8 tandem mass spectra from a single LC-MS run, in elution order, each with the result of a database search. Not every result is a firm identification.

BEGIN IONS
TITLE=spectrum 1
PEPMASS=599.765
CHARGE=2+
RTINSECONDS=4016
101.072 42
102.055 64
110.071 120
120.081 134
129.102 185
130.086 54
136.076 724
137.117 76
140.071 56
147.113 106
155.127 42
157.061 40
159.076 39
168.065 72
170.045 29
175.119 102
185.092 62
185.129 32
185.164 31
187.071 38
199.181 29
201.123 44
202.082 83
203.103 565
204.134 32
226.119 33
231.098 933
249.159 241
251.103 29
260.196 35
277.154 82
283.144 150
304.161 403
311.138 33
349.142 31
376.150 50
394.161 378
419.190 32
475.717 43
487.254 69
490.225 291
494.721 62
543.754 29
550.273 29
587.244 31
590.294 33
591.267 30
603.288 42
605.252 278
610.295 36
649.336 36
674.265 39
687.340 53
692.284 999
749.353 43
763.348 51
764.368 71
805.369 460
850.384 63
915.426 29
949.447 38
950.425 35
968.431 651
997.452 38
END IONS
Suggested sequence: TEYLSN[Deamidated]ADER, 0.99
Molecular formula: C49H75N13O22 | Taxon: Homo sapiens | Neutral mass: 1197.515 Da
Labelled peaks: y(6) = 692.284, b(2) = 231.098, imm(Y) = 136.076, y(8) = 968.431, a(2) = 203.103, y(7) = 805.369, y(2) = 304.161, b(3) = 394.161, y(4) = 490.225, y(5) = 605.252, int YL-CO = 249.159, y(1) = 175.119, int YL = 277.154, imm(E) = 102.055, b(3)-H2O = 376.150, int LS = 201.123, y(8)-H2O++ = 475.717, int N[Deamidated]A-CO = 159.076, int N[Deamidated]A = 187.071, y(8)-H2O = 950.425, y(3) = 419.190, y(5)-H2O = 587.244

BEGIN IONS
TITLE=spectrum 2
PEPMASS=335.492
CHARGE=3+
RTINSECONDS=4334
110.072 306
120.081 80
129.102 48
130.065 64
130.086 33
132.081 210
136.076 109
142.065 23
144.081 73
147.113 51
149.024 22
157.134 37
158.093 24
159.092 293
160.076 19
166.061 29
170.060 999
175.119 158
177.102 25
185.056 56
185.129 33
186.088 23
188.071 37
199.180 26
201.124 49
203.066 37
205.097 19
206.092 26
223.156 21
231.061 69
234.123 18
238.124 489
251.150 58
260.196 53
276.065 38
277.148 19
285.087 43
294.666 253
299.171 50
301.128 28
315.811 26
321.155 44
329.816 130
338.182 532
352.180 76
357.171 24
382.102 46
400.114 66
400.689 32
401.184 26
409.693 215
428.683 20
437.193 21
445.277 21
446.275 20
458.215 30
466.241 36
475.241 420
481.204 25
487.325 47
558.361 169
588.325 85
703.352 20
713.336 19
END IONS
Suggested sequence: WDDLHYR, 0.99
Molecular formula: C46H61N13O13 | Taxon: Homo sapiens | Neutral mass: 1003.454 Da
Labelled peaks: y(2) = 338.182, y(3)++ = 238.124, y(3) = 475.241, imm(H) = 110.072, imm(W) = 159.092, y(4)++ = 294.666, y(6)++ = 409.693, y(1) = 175.119, prec-NH3+++ = 329.816, imm(Y) = 136.076, y(4) = 588.325, y(5)++ = 352.180, int DD = 231.061, int LH = 251.150, y(2)-NH3 = 321.155, int DD-CO = 203.066, y(6)-H2O++ = 400.689, y(3)-NH3 = 458.215, int HY = 301.128, y(6)-NH3++ = 401.184, int DDLH = 481.204, y(1)-NH3 = 158.093, int LH-CO = 223.156, y(5) = 703.352

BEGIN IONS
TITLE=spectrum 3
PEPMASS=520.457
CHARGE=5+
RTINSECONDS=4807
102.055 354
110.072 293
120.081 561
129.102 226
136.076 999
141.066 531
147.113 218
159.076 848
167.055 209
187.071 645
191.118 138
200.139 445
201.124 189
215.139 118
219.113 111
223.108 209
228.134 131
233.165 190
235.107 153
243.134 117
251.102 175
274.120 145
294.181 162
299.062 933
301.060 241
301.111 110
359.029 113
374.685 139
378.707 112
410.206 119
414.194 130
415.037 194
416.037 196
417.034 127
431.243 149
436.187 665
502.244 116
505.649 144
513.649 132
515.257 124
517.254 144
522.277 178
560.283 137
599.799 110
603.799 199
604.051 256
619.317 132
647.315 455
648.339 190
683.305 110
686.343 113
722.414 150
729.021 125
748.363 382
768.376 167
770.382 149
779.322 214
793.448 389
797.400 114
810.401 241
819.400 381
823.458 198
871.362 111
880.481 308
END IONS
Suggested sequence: GENLEHLRN[Deamidated]KTEDLEATSEHFK, 0.70 or GENLEHLRNKTEDLEATSEHFK with an M+1 precursor, 0.15 or GEN[Deamidated]LEHLRNKTEDLEATSEHFK, 0.05
Taxon: Homo sapiens | Neutral mass: 2597.249 Da
Labelled peaks, assuming the first: a(2) = 159.076, b(2) = 187.071, imm(F) = 120.081, y(5) = 647.315, y(6) = 748.363, y(7) = 819.400, imm(E) = 102.055, imm(H) = 110.072, y(1)-H2O = 129.102, y(1) = 147.113, int HLRN[Deamidated] = 522.277, y(2) = 294.181, y(3) = 431.243, y(6)++ = 374.685, y(4) = 560.283, b(4) = 414.194, y(18)+++ = 729.021, y(7)++ = 410.206, b(3) = 301.111

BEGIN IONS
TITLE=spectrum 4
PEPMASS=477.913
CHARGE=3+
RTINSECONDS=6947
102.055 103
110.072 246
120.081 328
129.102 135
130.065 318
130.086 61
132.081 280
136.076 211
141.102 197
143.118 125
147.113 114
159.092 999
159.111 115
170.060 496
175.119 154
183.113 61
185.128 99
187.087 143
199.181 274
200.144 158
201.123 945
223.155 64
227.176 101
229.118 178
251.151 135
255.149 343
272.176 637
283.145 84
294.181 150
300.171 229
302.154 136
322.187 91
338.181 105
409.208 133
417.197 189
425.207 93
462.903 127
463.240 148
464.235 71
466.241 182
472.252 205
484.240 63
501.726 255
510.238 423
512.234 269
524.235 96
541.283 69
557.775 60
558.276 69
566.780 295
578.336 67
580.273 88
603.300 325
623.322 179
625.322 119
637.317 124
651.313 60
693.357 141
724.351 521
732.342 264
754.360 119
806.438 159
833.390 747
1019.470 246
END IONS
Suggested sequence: WLLWTEHQYR, 0.99
Molecular formula: C69H94N18O16 | Taxon: Homo sapiens | Neutral mass: 1430.717 Da
Labelled peaks: imm(W) = 159.092, y(6) = 833.390, a(2) = 272.176, y(7)++ = 510.238, y(4) = 603.300, y(8)++ = 566.780, int LL-CO = 199.181, y(5) = 732.342, y(7)-NH3++ = 501.726, y(7) = 1019.470, imm(H) = 110.072, b(2) = 300.171, imm(Y) = 136.076, y(6)++ = 417.197, y(3) = 466.241, y(9)++ = 623.322, y(1) = 175.119, y(4)++ = 302.154, y(2) = 338.181, imm(E) = 102.055, int LL = 227.176, y(8)-H2O++ 13C = 558.276, y(8)-H2O++ = 557.775

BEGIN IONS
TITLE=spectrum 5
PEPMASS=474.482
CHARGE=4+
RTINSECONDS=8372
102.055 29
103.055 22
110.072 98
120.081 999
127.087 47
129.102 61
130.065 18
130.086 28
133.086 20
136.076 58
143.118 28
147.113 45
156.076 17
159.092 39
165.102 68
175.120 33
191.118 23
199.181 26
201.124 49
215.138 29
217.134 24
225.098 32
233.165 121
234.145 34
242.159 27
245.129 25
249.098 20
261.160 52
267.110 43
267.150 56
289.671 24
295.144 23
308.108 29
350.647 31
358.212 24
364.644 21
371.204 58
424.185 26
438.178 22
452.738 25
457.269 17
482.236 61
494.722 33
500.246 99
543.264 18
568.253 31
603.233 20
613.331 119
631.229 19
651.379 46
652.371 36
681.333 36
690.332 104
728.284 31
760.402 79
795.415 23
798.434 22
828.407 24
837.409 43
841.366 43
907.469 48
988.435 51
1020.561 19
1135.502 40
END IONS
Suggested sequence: FC[Carbamidomethyl]ADHPFLFFIQ[Deamidated]HSK, 0.99
Molecular formula: C91H123N21O22S | Taxon: Homo sapiens | Neutral mass: 1893.899 Da
Labelled peaks: imm(F) = 120.081, int FL-CO = 233.165, y(5) = 613.331, y(4) = 500.246, imm(H) = 110.072, y(6) = 760.402, y(4)-H2O = 482.236, y(1)-H2O = 129.102, y(3) = 371.204, int FF-CO = 267.150, int FL = 261.160, b(8) = 988.435, y(7) = 907.469, y(1) = 147.113, int Q[Deamidated]H = 267.110, b(9) = 1135.502, y(2) = 234.145, b(8)++ = 494.722, int HS = 225.098, b(9)++ = 568.253, b(6) = 728.284, b(2) = 308.108, y(1)-NH3 = 130.086, int PF = 245.129, int PFL = 358.212, int PF-CO = 217.134, int FF = 295.144, b(7)++ = 438.178, b(6)++ = 364.644, a(5) = 603.233, b(5) = 631.229, y(8) = 1020.561

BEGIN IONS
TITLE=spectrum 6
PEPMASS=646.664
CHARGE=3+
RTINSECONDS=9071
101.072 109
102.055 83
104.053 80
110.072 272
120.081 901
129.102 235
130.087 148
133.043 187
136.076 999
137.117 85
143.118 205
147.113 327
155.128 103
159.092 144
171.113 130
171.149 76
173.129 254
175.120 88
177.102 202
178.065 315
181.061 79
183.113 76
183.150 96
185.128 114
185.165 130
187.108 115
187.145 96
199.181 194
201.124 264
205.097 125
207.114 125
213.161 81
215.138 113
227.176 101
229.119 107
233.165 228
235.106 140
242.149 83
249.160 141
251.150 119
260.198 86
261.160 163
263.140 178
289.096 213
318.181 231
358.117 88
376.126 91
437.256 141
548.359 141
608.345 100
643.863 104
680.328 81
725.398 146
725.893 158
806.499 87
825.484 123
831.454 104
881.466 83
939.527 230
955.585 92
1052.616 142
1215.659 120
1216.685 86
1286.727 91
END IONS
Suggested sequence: C[Carbamidomethyl]QSIYAYLNSHLDLIK, 0.99
Molecular formula: C87H136N22O26S | Taxon: Homo sapiens | Neutral mass: 1936.970 Da
Labelled peaks: imm(Y) = 136.076, y(1) = 147.113, imm(H) = 110.072, y(1)-H2O = 129.102, y(8) = 939.527, b(2) = 289.096, a(1) = 133.043, y(12)++ 13C = 725.893, y(1)-NH3 = 130.087, y(12)++ = 725.398, y(9) = 1052.616, y(7) = 825.484, y(10) = 1215.659, imm(Q) = 101.072, y(11)++ = 643.863, y(10)++ = 608.345, y(3)++ = 187.145, b(3) = 376.126, y(11) = 1286.727, b(3)-H2O = 358.117, y(2) = 260.198

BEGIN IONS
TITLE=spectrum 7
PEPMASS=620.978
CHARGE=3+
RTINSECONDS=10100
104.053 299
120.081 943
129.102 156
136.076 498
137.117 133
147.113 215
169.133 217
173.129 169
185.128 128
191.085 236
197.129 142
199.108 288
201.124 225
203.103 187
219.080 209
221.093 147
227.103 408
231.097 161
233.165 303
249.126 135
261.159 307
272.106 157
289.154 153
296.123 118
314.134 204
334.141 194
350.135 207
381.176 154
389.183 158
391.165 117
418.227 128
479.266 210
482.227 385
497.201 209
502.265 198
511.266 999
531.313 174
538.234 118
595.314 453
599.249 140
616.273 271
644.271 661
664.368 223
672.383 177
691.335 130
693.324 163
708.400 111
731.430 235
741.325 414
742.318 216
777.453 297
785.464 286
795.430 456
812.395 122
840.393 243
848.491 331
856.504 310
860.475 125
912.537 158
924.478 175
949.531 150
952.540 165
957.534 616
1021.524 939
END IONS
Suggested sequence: YGEFFPVPESILTSM[Oxidation]K, 0.99
Molecular formula: C87H129N17O26S | Taxon: Homo sapiens | Neutral mass: 1859.912 Da
Labelled peaks: y(9)++ = 511.266, imm(F) = 120.081, y(9) = 1021.524, b(5) = 644.271, imm(Y) = 136.076, y(7) = 795.430, y(5) = 595.314, b(6) = 741.325, int PE = 227.103, y(4) = 482.227, imm(M) = 104.053, int PE-CO = 199.108, a(5) = 616.273, b(7) = 840.393, y(7)-CH4SO = 731.430, int SI = 201.124, int PV-CO = 169.133, y(1) = 147.113, y(9)-CH4SO++ = 479.266, b(4) = 497.201, b(3) = 350.135, int PES = 314.134, y(9)-H2O++ = 502.265, int GEF = 334.141, y(8) = 924.478, y(5)-CH4SO = 531.313, int SI-CO = 173.129, y(1)-H2O = 129.102, y(3) = 381.176, y(5)-H2O++ = 289.154, b(2) = 221.093, int PV = 197.129, y(4)-CH4SO = 418.227, y(8)-CH4SO = 860.475, y(14)-NH3++ = 812.395, int PES-H2O = 296.123, y(6) = 708.400

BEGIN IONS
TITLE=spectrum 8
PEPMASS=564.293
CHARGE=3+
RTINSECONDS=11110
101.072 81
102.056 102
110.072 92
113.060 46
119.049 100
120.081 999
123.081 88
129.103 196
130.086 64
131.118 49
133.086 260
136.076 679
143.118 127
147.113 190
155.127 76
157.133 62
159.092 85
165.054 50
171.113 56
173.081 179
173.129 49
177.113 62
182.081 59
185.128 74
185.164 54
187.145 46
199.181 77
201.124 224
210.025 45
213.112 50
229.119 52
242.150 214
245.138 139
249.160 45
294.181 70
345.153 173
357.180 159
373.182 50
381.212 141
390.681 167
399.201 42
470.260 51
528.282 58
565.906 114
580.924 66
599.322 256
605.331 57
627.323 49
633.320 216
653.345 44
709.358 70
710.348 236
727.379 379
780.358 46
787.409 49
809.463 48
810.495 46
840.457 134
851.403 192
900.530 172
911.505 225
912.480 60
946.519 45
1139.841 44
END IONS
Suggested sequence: LQDLYM[Oxidation]ALQAFSFK, 0.99
Molecular formula: C79H119N17O22S | Taxon: Homo sapiens | Neutral mass: 1689.857 Da
Labelled peaks: imm(F) = 120.081, imm(Y) = 136.076, y(6) = 727.379, y(5) = 599.322, y(6)-NH3 = 710.348, y(8) = 911.505, int DL-CO = 201.124, b(5) = 633.320, b(2) = 242.150, y(1)-H2O = 129.103, b(7) = 851.403, y(1) = 147.113, b(3) = 357.180, y(3) = 381.212, y(7) = 840.457, imm(Q) = 101.072, int AL = 185.128, y(6)-H2O = 709.358, y(2) = 294.181, y(1)-NH3 = 130.086, int AL-CO = 157.133, y(4) = 528.282, a(5) = 605.331, int DL = 229.119, b(4) = 470.260, b(6) = 780.358

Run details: Organism of origin: Homo sapiens. The sample: material: prostate tissue, FFPE radical prostatectomy; extract: whole cell protein extract, FASP digest; method: super-SILAC spike-in, SAX fractionation, Q Exactive. Digestion was done with trypsin. Dissociation method: HCD.